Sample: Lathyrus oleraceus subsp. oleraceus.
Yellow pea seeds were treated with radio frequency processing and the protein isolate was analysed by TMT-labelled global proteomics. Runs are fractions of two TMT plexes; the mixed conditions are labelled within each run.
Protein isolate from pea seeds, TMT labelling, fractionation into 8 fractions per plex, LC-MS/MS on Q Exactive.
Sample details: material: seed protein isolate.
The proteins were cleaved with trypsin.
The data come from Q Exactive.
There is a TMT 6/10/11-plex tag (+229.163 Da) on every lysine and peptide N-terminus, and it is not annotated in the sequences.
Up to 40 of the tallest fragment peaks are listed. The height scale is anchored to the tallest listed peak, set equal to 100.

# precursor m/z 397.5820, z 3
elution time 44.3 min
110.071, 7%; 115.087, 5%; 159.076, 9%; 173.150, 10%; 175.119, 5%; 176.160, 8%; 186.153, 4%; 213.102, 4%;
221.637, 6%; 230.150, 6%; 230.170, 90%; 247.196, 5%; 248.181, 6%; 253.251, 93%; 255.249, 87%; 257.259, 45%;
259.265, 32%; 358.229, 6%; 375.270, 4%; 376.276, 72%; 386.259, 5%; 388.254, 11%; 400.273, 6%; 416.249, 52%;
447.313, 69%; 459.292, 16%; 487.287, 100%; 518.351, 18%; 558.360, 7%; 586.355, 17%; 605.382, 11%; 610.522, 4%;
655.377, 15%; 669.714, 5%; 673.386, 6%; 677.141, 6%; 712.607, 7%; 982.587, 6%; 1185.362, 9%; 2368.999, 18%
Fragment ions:
- y1, 376.276
- y2, 447.313
- y3, 518.351
- y4, 605.382
- b1, 416.249
- b2, 487.287
- b3, 586.355
- b4, 673.386
- b4-H2O, 655.377
- a2, 459.292
- a3, 558.360
- int(SA), 159.076
- intact tag, 230.170
Possible sequences:
#1 WAVSAAK [confident, 99%]
Modifications: only the fixed ones | Molecular formula: C50[13C]8H93N11[15N]2O13 | Monoisotopic mass: 1189.7225 Da | Matched intensity: 54% | Backbone bonds with an ion: 6 of 6 | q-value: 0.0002